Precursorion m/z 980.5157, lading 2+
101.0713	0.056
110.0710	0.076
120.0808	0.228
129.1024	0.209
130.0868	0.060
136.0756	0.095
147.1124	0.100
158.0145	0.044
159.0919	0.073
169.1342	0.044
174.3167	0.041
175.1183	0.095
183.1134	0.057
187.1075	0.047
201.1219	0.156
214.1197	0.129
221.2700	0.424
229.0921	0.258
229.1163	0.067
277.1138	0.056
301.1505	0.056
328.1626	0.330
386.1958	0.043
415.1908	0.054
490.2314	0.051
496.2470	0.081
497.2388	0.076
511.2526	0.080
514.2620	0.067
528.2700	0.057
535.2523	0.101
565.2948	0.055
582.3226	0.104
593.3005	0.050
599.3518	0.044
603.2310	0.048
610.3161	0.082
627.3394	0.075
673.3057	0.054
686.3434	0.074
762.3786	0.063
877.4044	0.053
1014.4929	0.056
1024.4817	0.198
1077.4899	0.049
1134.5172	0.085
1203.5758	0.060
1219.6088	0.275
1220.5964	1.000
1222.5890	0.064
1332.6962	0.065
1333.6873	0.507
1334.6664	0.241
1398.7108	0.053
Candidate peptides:
* ISVNNVLPVFDNLMQQ[+0.9840]K	50%
* ISVNNVLPVFDNLMQ[+0.9840]QK	45%
Taxon: Homo sapiens; Measured neutral mass: 1959.017 Da
Marked peaks (best match):
- 147.1124: y1
- 535.2523: y4
- 762.3786: y6
- 877.4044: y7
- 1024.4817: y8
- 1220.5964: y10
- 1333.6873: y11
- 201.1219: b2
- 528.2700: b5
- 627.3394: b6
- 129.1024: y1-H2O
- 130.0868: y1-NH3
- 1203.5758: y10-NH3
- 183.1134: b2-H2O
- 511.2526: b5-NH3
- 610.3161: b6-NH3
- 599.3518: a6
- 187.1075: int. SV
- 214.1197: int. VN
- 229.0921: int. NN
- 301.1505: int. SVN
- 328.1626: int. VNN
- 415.1908: int. SVNN
- 490.2314: int. FDNL
- 686.3434: int. PVFDNL
- 101.0713: imm Q
- 120.0808: imm F

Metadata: Organism(s): Homo sapiens. Sample conditions: material: liver tissue; method: LC-MS/MS, Q Exactive HF. Digested with trypsin. The experiment used HCD for fragmentation.